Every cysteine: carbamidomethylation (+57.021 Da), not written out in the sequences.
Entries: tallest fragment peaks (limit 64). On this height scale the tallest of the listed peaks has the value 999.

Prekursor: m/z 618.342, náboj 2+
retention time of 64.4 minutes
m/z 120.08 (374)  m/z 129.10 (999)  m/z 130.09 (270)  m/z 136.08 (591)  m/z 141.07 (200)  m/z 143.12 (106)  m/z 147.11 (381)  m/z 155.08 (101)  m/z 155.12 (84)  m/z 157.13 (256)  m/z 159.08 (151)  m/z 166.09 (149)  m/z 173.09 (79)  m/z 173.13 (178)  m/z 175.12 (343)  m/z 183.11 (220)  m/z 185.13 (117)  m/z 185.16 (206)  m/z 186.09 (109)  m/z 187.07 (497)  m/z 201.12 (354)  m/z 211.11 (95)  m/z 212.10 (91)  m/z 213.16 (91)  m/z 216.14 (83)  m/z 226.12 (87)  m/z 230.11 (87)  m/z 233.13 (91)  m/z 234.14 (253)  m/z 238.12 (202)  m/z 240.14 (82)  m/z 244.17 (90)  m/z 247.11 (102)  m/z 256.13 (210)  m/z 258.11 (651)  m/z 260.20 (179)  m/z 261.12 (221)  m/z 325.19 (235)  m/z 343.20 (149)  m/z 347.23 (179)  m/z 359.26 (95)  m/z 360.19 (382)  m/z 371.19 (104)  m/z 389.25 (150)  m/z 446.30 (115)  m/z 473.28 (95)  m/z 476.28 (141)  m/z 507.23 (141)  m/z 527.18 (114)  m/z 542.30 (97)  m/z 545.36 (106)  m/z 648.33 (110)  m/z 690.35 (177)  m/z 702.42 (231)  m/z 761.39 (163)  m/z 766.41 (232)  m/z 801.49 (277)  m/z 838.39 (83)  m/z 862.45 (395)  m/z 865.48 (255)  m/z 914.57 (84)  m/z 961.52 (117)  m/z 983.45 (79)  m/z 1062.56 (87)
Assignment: AN[+0.9840]AIVM[+15.9949]PYVIK
Confidence in the match: confident, 98%
Mods: deamidation on N2 and oxidation on M6 | Formula: C57H94N12O16S | Calculated mass: 1234.6631 Da | Intensity explained: 46% | Bonds covered: 7 of 10 | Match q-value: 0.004 | Measured neutral mass: 1234.669 Da
Fragment ions: 129.10 [y1-H2O]; 258.11 [b3]; 136.08 [Y immonium]; 187.07 [b2]; 360.19 [internal PYV]; 147.11 [y1]; 801.49 [y7-CH4SO]; 130.09 [y1-NH3]; 865.48 [y7]; 766.41 [y6]; 702.42 [y6-CH4SO]; 260.20 [y2]; 159.08 [a2]; 343.20 [a4]; 507.23 [internal VM[+15.9949]PY]; 371.19 [b4]; 473.28 [internal PYVI]; 359.26 [y3]; 230.11 [a3]; 914.57 [y8-CH4SO]

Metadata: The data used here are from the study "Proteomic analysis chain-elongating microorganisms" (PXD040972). Sample conditions: organism: Clostridium kluyveri-dominated enrichment culture; material: cell pellet; medium: mineral medium. Protein cleavage by trypsin. Instrument used: Q Exactive. Fragmentation used: HCD.